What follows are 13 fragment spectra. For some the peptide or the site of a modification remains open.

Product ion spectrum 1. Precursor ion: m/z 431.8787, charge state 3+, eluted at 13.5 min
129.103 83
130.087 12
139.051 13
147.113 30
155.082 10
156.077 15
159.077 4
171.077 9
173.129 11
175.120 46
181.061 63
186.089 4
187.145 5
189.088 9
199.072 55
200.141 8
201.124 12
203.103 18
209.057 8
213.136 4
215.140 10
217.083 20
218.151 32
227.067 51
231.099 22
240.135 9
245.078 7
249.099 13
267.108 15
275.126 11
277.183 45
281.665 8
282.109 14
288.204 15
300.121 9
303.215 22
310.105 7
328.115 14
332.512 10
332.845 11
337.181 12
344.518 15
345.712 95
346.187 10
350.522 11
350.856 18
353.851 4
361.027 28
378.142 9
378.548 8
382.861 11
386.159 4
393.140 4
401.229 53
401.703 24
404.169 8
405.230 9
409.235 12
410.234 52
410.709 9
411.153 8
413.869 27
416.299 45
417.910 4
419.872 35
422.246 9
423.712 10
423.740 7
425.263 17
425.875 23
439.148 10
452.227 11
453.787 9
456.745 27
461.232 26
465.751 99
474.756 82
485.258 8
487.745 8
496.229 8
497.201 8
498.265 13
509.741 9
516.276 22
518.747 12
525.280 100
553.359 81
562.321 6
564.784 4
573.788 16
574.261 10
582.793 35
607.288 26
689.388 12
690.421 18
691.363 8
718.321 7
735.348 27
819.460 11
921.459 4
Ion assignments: nothing assigned
Peptide candidates: no peptide assigned

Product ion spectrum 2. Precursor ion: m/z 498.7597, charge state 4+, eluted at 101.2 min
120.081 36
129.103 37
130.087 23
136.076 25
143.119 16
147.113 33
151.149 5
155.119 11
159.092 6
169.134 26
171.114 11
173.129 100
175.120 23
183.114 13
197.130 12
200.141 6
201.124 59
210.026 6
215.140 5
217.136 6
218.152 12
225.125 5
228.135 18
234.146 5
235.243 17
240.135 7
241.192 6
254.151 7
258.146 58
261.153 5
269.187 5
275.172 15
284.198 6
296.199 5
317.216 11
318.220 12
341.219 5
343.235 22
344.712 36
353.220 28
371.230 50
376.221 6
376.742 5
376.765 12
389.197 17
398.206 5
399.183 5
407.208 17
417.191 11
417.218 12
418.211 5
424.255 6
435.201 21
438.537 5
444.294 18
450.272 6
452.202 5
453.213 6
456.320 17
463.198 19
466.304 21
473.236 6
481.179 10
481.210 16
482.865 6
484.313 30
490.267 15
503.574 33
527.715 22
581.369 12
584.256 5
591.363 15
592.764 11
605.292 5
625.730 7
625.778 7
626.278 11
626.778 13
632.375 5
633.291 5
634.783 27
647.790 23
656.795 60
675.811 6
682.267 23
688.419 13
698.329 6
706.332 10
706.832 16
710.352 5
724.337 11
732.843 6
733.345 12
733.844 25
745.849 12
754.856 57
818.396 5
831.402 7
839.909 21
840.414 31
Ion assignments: 129.103 -> y1-H2O; 130.087 -> y1-NH3; 143.119 -> int. LG-CO; 147.113 -> y1; 169.134 -> int. PV-CO; 171.114 -> int. LG; 173.129 -> a2; 183.114 -> b2-H2O; 197.130 -> int. PV; 200.141 -> y2-H2O; 201.124 -> b2; 218.152 -> y2; 228.135 -> int. IN; 254.151 -> int. PVG; 258.146 -> y3-NH3; 275.172 -> y3; 284.198 -> int. LGL; 296.199 -> b3-H2O; 341.219 -> int. GAVI; 343.235 -> a4; 353.220 -> b4-H2O; 371.230 -> b4; 376.221 -> y4; 424.255 -> int. PVGAV; 456.320 -> a5; 466.304 -> b5-H2O; 473.236 -> y5-NH3; 484.313 -> b5; 490.267 -> y5; 581.369 -> b6; 584.256 -> y11-NH3++; 592.764 -> y11++; 647.790 -> y13-H2O++; 656.795 -> y13++; 706.332 -> y14++; 706.832 -> y14++ M+1; 745.849 -> y15-H2O++; 754.856 -> y15++; 831.402 -> y17-NH3++; 839.909 -> y17++; 840.414 -> y17++ M+1
Peptide candidates:
1. ISLGLPVGAVINC(+57.02)ADNTGAK and a sodium ion in place of a proton (+21.982 Da), position not fixed by the fragments (highly likely, 90%)

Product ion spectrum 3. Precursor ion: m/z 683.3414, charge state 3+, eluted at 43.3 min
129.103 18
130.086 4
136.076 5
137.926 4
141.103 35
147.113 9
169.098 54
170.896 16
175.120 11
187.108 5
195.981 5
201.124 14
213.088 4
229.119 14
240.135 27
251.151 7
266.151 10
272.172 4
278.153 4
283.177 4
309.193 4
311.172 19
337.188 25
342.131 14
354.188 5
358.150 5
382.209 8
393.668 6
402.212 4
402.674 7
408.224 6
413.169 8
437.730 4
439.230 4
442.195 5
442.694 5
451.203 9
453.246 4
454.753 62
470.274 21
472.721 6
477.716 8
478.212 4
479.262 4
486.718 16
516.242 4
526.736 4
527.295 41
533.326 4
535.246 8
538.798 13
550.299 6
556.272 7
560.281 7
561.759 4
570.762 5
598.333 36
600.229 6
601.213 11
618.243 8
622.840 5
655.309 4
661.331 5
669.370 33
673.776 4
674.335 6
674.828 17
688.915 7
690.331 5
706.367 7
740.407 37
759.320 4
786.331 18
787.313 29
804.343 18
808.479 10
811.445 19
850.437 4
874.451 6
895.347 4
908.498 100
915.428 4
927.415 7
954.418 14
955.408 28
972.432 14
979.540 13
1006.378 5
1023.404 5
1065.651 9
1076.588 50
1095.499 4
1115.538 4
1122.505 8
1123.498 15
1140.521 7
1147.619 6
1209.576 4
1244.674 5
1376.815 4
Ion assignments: 141.103 -> int. PA-CO; 169.098 -> int. PA; 175.120 -> y1; 240.135 -> int. APA; 266.151 -> int. PAP; 311.172 -> int. APAA; 337.188 -> int. PAPA; 354.188 -> b3-H3PO4; 358.150 -> b6-H2O++; 382.209 -> int. PAAAA; 393.668 -> b7-H2O++; 402.212 -> b8-H3PO4++; 402.674 -> b7++; 408.224 -> int. PAPAA; 437.730 -> b9-H3PO4++; 439.230 -> int. PAAAAG; 442.195 -> b8-H2O++; 442.694 -> b8-H2O++ M+1; 451.203 -> b8++; 453.246 -> y4-NH3; 454.753 -> y10++; 470.274 -> y4; 477.716 -> b9-H2O++; 478.212 -> b9-NH3++; 479.262 -> int. PAPAAA; 486.718 -> b9++; 526.736 -> b10-NH3++; 527.295 -> y5; 535.246 -> b10++; 538.798 -> y12++; 561.759 -> b11-H2O++; 570.762 -> b11++; 598.333 -> y6; 618.243 -> b5-H2O; 622.840 -> y14++; 669.370 -> y7; 690.331 -> b14++; 706.367 -> b7-H3PO4; 740.407 -> y8; 786.331 -> b7-H2O; 787.313 -> b7-NH3; 804.343 -> b7; 811.445 -> y9; 874.451 -> b9-H3PO4; 908.498 -> y10; 954.418 -> b9-H2O; 955.408 -> b9-NH3; 972.432 -> b9; 979.540 -> y11; 1076.588 -> y12; 1122.505 -> b11-H2O; 1123.498 -> b11-NH3; 1140.521 -> b11; 1147.619 -> y13; 1244.674 -> y14
Peptide candidates:
1. QRS(+79.97)PSPAPAPAPAAAAGPPTR (more likely than not, 70%)
2. QRSPS(+79.97)PAPAPAPAAAAGPPTR (less likely, 25%)
Same sequence; the site is what is uncertain.

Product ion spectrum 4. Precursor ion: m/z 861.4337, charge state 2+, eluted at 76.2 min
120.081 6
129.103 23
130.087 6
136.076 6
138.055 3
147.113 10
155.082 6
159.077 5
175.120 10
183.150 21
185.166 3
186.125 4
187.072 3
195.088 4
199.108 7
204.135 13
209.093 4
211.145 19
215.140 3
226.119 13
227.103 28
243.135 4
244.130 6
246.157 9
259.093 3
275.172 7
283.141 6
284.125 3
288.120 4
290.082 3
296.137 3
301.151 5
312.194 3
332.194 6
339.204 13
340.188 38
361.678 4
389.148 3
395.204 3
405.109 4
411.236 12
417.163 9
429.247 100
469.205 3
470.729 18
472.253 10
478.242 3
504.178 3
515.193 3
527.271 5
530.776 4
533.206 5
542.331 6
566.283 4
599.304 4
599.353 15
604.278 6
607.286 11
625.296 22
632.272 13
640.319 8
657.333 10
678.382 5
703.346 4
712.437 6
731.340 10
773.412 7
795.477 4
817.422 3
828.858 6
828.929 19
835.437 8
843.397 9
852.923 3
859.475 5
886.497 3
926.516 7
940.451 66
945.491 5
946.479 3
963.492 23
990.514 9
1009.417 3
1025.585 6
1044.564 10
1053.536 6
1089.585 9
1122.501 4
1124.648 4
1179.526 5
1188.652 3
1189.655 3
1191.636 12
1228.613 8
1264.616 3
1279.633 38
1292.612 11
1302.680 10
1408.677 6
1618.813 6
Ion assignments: 129.103 -> y1-H2O; 130.087 -> y1-NH3; 147.113 -> y1; 186.125 -> y2-H2O; 204.135 -> y2; 226.119 -> b2-H2O; 227.103 -> b2-NH3; 244.130 -> b2; 275.172 -> y3; 283.141 -> int. PGAG; 332.194 -> y4; 339.204 -> int. LPGA; 389.148 -> int. C(+57.02)EV; 405.109 -> int. DC(+57.02)E; 429.247 -> y5; 504.178 -> int. DC(+57.02)EV; 515.193 -> b4-H2O; 533.206 -> b4; 542.331 -> y6; 599.353 -> y7; 604.278 -> a5; 632.272 -> b5; 703.346 -> a6; 712.437 -> y8; 731.340 -> b6; 795.477 -> y9-CH4SO; 828.929 -> precursor-CH4SO++; 859.475 -> y9; 926.516 -> y10-CH4SO; 990.514 -> y10; 1009.417 -> b8; 1025.585 -> y11-CH4SO; 1089.585 -> y11; 1122.501 -> b9; 1124.648 -> y12-CH4SO; 1179.526 -> b10; 1188.652 -> y12; 1189.655 -> y12 M+1; 1228.613 -> b11-CH4SO; 1264.616 -> a11; 1292.612 -> b11
Peptide candidates:
1. KDC(+57.02)EVVMM(+15.99)IGLPGAGK selected as M+1 (highly likely, 95%)
2. KDC(+57.02)EVVM(+15.99)MIGLPGAGK selected as M+1 (less likely, 5%)
Same sequence; the site is what is uncertain.
Intensity explained: 44%
Bonds covered: 13 of 15
Order taken from the database: K1-D2, C3-E4

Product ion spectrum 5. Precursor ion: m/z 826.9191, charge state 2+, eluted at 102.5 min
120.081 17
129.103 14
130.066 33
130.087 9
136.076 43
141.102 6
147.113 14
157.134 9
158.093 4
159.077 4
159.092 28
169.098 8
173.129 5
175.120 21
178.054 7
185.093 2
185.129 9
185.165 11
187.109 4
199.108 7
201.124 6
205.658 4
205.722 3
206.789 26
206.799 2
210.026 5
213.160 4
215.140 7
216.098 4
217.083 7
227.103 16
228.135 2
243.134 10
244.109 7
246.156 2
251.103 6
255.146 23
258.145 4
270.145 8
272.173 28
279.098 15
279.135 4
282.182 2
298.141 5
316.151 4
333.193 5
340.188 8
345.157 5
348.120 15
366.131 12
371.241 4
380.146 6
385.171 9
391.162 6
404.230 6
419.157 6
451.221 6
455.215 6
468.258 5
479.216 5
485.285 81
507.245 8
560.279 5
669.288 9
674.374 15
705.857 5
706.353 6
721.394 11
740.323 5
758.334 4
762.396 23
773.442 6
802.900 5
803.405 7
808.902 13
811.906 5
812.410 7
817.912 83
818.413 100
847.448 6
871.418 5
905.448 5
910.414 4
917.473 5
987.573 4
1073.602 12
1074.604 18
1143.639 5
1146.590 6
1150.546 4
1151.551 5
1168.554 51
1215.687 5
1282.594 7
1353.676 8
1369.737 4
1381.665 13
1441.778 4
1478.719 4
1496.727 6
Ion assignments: 120.081 -> Imm-F; 158.093 -> y1-NH3; 159.077 -> int. SA; 173.129 -> int. IS-CO; 175.120 -> y1; 201.124 -> int. IS; 215.140 -> a2; 243.134 -> b2; 255.146 -> y2-NH3; 272.173 -> y2; 371.241 -> y3; 468.258 -> y4-NH3; 485.285 -> y4; 507.245 -> b4; 705.857 -> y12++; 706.353 -> y12++ M+1; 762.396 -> y13++; 817.912 -> precursor-H2O++; 818.413 -> y7; 905.448 -> y8; 1146.590 -> y10; 1150.546 -> b10-H2O; 1151.551 -> b10-H2O M+1; 1168.554 -> b10; 1282.594 -> b11; 1353.676 -> a12; 1381.665 -> b12; 1478.719 -> b13
Peptide candidates:
1. ELLEQISAFDNVPR plus a sodium ion in place of a proton (+21.982 Da), site not determined (highly likely, 90%)

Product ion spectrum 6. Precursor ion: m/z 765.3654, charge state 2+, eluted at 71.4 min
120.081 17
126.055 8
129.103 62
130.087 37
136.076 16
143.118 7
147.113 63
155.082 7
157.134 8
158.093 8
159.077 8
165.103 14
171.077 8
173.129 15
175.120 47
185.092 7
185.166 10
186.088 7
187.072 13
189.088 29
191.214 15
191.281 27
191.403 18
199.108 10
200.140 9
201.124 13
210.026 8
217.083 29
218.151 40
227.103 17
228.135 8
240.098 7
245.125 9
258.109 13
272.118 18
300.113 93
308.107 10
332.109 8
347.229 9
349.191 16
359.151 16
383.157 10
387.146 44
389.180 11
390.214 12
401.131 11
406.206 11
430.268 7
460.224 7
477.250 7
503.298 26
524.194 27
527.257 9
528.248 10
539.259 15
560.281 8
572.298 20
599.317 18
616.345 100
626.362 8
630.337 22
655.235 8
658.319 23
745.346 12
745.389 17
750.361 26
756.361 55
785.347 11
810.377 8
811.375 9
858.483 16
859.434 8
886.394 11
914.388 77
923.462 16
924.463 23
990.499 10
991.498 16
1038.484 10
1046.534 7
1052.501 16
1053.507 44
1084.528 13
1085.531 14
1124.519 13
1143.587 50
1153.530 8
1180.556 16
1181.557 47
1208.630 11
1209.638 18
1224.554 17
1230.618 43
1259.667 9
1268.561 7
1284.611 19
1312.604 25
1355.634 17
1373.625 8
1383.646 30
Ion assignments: 155.082 -> int. PG; 158.093 -> y1-NH3; 175.120 -> y1; 185.092 -> int. SP; 199.108 -> int. EP-CO; 227.103 -> int. EP; 245.125 -> y2-NH3; 272.118 -> a2; 300.113 -> b2; 359.151 -> a3; 387.146 -> b3; 389.180 -> y4-NH3; 406.206 -> y4; 524.194 -> b5-NH3; 528.248 -> int. PGMLE; 572.298 -> y11++; 599.317 -> y6-NH3; 616.345 -> y6; 655.235 -> b6-NH3; 745.389 -> y7; 756.361 -> precursor-H2O++; 785.347 -> b7; 886.394 -> a8; 914.388 -> b8; 1046.534 -> y10; 1124.519 -> b10; 1143.587 -> y11; 1181.557 -> b11; 1230.618 -> y12
Peptide candidates:
1. C(+39.99)RSPGMLEPLGSSR (more likely than not, 75%)

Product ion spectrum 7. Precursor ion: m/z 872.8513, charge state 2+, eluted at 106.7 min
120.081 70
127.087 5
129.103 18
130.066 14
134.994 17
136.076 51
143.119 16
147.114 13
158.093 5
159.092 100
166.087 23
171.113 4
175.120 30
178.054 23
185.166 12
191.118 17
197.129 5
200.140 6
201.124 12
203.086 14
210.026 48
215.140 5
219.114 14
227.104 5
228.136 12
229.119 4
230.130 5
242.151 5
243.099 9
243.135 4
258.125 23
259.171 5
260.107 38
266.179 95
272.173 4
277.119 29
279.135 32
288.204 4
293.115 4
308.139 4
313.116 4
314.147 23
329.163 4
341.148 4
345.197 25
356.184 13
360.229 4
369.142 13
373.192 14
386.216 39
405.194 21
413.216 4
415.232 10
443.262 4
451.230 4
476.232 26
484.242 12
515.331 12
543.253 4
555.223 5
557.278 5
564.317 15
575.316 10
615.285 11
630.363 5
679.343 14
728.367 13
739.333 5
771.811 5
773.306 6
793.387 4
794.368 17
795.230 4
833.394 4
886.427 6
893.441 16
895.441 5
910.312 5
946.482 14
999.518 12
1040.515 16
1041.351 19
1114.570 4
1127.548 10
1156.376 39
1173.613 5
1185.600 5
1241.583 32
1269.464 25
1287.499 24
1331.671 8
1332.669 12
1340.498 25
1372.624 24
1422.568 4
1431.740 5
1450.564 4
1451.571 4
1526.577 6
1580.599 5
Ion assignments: 120.081 -> Imm-F; 136.076 -> Imm-Y; 159.092 -> Imm-W; 166.087 -> y1; 191.118 -> a2; 219.114 -> b2; 277.119 -> y2-H2O; 329.163 -> int. AWA; 405.194 -> b3; 476.232 -> b4; 910.312 -> y7; 1041.351 -> y8; 1156.376 -> y9; 1269.464 -> y10; 1287.499 -> b11; 1340.498 -> y11; 1422.568 -> a12; 1450.564 -> b12; 1451.571 -> b12 M+1; 1526.577 -> y12
Peptide candidates:
1. FAWAIDMADEDYEF, carrying a sodium ion in place of a proton (+21.982 Da) at an undetermined site (highly likely, 90%)

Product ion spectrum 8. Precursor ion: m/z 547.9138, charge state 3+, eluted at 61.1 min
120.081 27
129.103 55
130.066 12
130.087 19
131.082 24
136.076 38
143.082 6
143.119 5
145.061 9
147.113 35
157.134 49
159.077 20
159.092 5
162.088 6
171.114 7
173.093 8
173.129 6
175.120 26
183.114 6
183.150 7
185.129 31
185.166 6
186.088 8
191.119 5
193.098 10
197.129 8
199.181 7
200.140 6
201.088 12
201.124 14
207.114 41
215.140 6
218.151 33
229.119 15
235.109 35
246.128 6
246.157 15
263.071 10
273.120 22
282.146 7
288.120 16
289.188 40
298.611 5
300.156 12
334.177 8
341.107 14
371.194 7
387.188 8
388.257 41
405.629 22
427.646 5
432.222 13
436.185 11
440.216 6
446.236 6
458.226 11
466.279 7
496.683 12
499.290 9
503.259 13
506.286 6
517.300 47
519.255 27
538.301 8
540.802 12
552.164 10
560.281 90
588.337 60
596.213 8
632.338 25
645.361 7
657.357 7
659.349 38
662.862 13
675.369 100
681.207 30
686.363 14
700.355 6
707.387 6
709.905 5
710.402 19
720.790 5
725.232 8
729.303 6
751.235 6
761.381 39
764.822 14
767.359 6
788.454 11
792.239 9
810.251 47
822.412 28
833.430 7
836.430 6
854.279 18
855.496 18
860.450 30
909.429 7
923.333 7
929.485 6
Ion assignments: 129.103 -> y1-H2O; 130.087 -> y1-NH3; 147.113 -> y1; 157.134 -> a2; 185.129 -> b2; 200.140 -> y2-H2O; 201.124 -> y2-NH3; 218.151 -> y2; 282.146 -> int. AEV-H2O; 288.120 -> int. SAE; 289.188 -> y3; 300.156 -> int. AEV; 371.194 -> int. AEVA; 387.188 -> int. SAEV; 388.257 -> y4; 499.290 -> y5-H2O; 517.300 -> y5; 588.337 -> y6; 657.357 -> y7-H2O; 675.369 -> y7; 720.790 -> y13-NH3++; 725.232 -> b6; 729.303 -> y13++; 764.822 -> y14++; 788.454 -> y8; 854.279 -> b7
Peptide candidates:
1. LAETQEEISAEVAAK plus an iron(III) ion in place of three protons (+52.911 Da), site not determined (highly likely, 90%)

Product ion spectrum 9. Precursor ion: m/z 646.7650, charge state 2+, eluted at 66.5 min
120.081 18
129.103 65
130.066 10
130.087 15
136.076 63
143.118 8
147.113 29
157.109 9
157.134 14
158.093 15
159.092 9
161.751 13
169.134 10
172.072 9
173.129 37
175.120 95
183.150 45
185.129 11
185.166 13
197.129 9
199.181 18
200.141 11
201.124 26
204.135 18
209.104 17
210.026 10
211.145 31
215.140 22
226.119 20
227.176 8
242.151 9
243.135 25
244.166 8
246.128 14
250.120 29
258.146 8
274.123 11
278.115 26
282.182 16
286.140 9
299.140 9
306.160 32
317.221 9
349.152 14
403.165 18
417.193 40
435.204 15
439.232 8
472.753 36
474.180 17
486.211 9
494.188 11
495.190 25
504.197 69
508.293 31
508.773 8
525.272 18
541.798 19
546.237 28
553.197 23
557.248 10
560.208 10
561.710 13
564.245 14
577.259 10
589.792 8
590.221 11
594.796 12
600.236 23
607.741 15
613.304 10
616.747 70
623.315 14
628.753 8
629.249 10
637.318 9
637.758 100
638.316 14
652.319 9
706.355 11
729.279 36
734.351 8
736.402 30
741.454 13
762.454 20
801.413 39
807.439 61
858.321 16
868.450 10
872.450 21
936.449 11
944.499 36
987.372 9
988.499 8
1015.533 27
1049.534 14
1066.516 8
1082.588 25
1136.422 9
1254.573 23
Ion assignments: nothing assigned
Peptide candidates: no confident match

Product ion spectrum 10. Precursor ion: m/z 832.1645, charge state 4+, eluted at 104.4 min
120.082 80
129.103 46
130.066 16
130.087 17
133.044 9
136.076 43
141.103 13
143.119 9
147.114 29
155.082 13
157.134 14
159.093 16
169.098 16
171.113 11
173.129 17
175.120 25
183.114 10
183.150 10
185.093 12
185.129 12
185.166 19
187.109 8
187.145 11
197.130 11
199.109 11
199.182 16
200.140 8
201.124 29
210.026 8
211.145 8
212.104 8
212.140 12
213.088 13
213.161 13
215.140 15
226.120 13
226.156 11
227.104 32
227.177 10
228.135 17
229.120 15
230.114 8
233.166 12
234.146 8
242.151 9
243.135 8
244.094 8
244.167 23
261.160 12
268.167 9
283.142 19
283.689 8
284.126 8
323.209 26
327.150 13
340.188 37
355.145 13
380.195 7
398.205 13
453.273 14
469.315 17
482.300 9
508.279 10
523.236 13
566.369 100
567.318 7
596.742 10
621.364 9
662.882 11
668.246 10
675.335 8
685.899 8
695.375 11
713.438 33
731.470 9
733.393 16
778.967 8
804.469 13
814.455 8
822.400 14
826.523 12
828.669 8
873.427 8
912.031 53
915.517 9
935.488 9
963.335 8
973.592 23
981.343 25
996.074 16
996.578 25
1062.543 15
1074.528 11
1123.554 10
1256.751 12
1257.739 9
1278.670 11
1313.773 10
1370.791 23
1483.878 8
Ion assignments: 120.082 -> Imm-F; 129.103 -> y1-H2O; 130.087 -> y1-NH3; 133.044 -> Imm-C(cam); 147.114 -> y1; 212.104 -> int. GGP; 226.156 -> y2-H2O; 228.135 -> int. LGG; 244.167 -> y2; 283.689 -> y5++; 323.209 -> int. PPK; 340.188 -> int. PEL; 355.145 -> int. C(+57.02)PP; 453.273 -> int. PELL; 469.315 -> y4; 508.279 -> int. PAPEL; 523.236 -> int. PPC(+57.02)PA; 566.369 -> y5; 567.318 -> int. PELLGG; 621.364 -> int. PAPELL; 668.246 -> b11++; 685.899 -> y13++; 713.438 -> y6; 826.523 -> y7; 912.031 -> y17++; 963.335 -> b8-H2O; 973.592 -> y8; 981.343 -> b8; 996.074 -> y19++; 996.578 -> y19++ M+1; 1256.751 -> y11; 1313.773 -> y12; 1370.791 -> y13; 1483.878 -> y14
Peptide candidates:
1. SC(+47.98)DKTHTC(+57.02)PPC(+57.02)PAPELLGGPSVFLFPPKPK (less likely, 30%)

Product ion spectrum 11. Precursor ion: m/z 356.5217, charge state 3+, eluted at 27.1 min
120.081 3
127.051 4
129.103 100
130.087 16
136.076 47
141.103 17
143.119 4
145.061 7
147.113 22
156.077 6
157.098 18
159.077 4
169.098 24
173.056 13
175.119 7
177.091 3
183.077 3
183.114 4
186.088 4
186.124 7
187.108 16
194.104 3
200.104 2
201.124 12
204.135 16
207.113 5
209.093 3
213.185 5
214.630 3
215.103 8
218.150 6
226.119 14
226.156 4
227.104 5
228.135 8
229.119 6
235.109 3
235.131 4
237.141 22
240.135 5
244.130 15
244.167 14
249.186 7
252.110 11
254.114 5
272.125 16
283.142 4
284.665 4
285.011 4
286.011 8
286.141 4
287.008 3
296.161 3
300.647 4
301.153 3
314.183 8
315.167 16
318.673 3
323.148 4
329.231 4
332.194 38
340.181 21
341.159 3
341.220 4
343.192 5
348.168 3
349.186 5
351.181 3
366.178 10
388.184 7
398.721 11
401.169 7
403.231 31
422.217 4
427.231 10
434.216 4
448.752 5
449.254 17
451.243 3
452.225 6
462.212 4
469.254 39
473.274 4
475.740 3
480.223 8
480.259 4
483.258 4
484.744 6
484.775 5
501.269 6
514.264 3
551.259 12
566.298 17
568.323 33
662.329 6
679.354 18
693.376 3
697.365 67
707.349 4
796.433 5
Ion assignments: 129.103 -> y1-H2O; 130.087 -> y1-NH3; 147.113 -> y1; 187.108 -> a2; 201.124 -> y2-NH3; 215.103 -> b2; 218.150 -> y2; 235.131 -> y4++; 244.130 -> a3; 254.114 -> b3-H2O; 272.125 -> b3; 284.665 -> y5++; 286.141 -> int. GVE; 314.183 -> y3-H2O; 315.167 -> y3-NH3; 323.148 -> int. HNA; 332.194 -> y3; 340.181 -> y6-H2O++; 348.168 -> int. EVH-H2O; 349.186 -> y6++; 351.181 -> int. VHN; 366.178 -> int. EVH; 398.721 -> y7++; 401.169 -> int. DGVE; 422.217 -> int. VHNA; 427.231 -> y8++; 451.243 -> y4-H2O; 452.225 -> y4-NH3; 469.254 -> y4; 475.740 -> y9-H2O++; 480.223 -> int. EVHN; 484.744 -> y9++; 568.323 -> y5; 679.354 -> y6-H2O; 697.365 -> y6; 796.433 -> y7
Peptide candidates:
1. VDGVEVHNAK (almost certain, 99%)
Intensity explained: 53%
Bonds covered: 9 of 9
Order taken from the database: none

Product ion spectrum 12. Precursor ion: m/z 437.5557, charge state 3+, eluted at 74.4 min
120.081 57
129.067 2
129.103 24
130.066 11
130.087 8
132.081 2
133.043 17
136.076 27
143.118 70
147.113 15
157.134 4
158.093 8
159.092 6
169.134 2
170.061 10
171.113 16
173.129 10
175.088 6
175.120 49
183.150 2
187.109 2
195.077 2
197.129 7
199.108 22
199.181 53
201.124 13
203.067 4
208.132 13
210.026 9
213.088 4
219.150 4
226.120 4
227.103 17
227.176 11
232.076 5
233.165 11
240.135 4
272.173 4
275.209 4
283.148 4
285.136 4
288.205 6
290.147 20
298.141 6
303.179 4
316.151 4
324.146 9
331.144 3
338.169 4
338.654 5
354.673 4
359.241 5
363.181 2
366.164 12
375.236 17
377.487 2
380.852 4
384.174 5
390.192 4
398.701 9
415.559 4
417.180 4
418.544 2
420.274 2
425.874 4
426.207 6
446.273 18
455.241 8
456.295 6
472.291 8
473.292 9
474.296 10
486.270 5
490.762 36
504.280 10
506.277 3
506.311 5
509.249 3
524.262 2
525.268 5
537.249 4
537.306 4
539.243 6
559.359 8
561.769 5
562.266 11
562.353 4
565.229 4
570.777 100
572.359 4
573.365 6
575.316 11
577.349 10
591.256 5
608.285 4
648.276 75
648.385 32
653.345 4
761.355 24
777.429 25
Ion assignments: nothing assigned
Peptide candidates: unknown

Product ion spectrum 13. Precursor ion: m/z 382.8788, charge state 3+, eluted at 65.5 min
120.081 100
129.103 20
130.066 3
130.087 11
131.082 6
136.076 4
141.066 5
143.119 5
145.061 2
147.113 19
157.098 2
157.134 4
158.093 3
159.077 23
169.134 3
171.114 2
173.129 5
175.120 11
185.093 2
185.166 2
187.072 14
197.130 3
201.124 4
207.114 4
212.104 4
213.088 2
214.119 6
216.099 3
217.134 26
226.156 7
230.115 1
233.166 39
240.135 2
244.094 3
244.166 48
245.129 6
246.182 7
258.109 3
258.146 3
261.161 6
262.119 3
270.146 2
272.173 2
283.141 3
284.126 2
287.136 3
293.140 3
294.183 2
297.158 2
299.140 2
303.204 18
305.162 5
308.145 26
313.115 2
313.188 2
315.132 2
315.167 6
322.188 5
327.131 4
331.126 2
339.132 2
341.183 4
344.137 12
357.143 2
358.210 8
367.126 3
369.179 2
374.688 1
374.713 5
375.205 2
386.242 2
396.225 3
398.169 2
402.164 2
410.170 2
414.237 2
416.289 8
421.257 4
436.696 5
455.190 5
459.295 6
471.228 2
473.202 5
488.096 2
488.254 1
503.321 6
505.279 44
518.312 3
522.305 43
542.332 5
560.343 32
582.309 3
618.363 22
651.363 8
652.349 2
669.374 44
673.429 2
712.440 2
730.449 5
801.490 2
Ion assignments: 129.103 -> y1-H2O; 130.087 -> y1-NH3; 147.113 -> y1; 159.077 -> a2; 187.072 -> b2; 216.099 -> int. SAG; 230.115 -> a3; 240.135 -> int. LGS-H2O; 246.182 -> y2; 258.109 -> b3; 258.146 -> int. LGS; 287.136 -> int. ASAG; 303.204 -> y3; 315.167 -> int. GLGS; 327.131 -> b4-H2O; 398.169 -> b5-H2O; 416.289 -> y4; 455.190 -> b6-H2O; 473.202 -> b6; 503.321 -> y5; 542.332 -> y6-H2O; 560.343 -> y6; 673.429 -> y7; 712.440 -> y8-H2O; 730.449 -> y8; 801.490 -> y9
Peptide candidates:
1. DAASAGLGSIGVK selected as M+1 (almost certain, 99%)
Intensity explained: 25%
Bonds covered: 11 of 12
Order taken from the database: D1-A2

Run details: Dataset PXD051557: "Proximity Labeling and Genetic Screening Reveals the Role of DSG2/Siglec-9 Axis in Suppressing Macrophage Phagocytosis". The sample under study is from Homo sapiens. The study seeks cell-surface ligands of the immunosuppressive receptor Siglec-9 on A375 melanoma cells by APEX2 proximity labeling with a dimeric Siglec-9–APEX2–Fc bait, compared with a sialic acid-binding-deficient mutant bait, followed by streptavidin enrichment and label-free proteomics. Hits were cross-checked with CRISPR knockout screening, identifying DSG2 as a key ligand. Recorded for this sample: strain: A375 melanoma cell line; material: cells; extract: streptavidin enrichment of biotinylated proteins. Cleavage enzyme: trypsin. MS instrument: Q Exactive | fragmentation: HCD.